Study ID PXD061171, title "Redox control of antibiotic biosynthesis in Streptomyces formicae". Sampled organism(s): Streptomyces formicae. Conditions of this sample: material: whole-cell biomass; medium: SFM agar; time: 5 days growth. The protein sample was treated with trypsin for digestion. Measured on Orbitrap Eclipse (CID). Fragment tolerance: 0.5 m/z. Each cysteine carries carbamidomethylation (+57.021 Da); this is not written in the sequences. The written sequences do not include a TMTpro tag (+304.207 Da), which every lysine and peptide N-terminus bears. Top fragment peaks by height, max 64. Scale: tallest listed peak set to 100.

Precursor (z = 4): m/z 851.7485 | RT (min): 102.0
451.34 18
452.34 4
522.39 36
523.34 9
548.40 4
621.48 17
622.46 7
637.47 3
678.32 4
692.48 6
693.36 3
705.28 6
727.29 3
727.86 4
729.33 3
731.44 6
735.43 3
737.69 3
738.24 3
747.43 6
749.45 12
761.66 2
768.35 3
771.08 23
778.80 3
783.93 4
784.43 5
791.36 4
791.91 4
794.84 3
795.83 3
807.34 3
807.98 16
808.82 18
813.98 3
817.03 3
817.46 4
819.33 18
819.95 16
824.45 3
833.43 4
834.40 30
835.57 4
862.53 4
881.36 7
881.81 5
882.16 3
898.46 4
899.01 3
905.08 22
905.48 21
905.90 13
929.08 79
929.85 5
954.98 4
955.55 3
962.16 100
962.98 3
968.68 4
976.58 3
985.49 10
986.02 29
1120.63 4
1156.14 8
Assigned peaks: 451.34 (y1), 452.34 (y1 isotope), 522.39 (y2), 523.34 (y2 isotope), 621.48 (y3), 622.46 (y3 isotope), 692.48 (y4), 693.36 (y4 isotope), 731.44 (b4-H2O), 749.45 (b4), 834.40 (a5), 862.53 (b5)
Matches:
1. TMPDLPPQIGVLVELDKADAAVAK: 0.90
Mods: only the fixed ones
Elemental formula: C135[13C]21H262N30[15N]6O44S
Calculated mass: 3402.9618 Da
Mass error: +0.9 ppm
From protein: Elongation factor Ts (tsf, A0A291QGI1)
Organism: Streptomyces formicae
Measured neutral mass: 3402.965 Da
Residues whose order the peaks leave open: T1-D4, P6-A20